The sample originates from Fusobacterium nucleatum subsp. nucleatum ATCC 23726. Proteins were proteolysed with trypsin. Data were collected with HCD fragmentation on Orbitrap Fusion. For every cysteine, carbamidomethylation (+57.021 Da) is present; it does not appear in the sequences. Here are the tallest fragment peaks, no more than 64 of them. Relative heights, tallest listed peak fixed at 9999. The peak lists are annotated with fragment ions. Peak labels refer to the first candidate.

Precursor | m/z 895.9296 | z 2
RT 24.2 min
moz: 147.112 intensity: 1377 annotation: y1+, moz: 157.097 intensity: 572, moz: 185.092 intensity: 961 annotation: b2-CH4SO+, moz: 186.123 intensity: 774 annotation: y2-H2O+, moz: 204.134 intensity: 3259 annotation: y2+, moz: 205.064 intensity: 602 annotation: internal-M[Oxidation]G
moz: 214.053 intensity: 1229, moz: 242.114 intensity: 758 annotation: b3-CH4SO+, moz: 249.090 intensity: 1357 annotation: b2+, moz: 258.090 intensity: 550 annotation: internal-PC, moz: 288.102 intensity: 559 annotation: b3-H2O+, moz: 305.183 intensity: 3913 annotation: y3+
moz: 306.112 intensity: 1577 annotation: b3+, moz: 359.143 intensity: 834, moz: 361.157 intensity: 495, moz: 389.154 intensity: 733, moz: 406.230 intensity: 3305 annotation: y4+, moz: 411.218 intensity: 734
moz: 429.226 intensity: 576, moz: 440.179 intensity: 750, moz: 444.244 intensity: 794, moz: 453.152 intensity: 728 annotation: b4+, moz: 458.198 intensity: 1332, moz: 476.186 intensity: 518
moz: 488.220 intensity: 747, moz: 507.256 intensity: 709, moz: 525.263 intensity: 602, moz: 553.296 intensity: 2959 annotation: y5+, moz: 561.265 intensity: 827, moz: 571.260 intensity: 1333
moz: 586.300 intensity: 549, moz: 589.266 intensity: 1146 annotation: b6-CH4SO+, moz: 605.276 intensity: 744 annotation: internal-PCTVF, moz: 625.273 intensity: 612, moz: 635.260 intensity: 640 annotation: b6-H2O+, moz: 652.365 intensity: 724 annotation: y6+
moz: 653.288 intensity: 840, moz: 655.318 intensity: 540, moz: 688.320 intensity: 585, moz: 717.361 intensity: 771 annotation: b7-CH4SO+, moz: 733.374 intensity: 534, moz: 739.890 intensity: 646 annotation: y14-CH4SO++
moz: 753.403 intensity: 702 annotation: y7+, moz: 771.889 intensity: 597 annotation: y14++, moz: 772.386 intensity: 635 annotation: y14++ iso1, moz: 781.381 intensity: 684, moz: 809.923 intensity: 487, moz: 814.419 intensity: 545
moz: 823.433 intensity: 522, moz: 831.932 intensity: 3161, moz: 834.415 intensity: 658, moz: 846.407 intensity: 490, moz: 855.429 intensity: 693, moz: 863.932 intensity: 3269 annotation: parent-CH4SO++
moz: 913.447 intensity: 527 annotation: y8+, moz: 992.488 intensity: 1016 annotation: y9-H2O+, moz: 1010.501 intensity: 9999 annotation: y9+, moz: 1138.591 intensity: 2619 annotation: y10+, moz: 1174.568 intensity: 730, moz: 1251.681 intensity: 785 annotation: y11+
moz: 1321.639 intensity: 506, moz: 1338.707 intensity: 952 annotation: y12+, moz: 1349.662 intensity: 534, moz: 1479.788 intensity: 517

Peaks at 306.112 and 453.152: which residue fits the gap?
The separation is 147.040, consistent with methionine (M) with oxidation at residue mass 147.035.

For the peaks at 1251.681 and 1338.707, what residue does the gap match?
The gap amounts to 87.026; the matching residue is serine (S) at residue mass 87.032.

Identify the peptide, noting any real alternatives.
1. TM[Oxidation]GM[Oxidation]SLKPCTVFTTGK | 99%

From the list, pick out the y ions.
y1, y2, y3, y4, y5, y6, y7, y8, y9, y10, y11, y12 and y14.

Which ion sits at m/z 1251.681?
The signal at m/z 1251.681 corresponds to y11+, namely the last 11 residues (LKPCTVFTTGK), charge 1+.

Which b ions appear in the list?
b2, b3 and b4.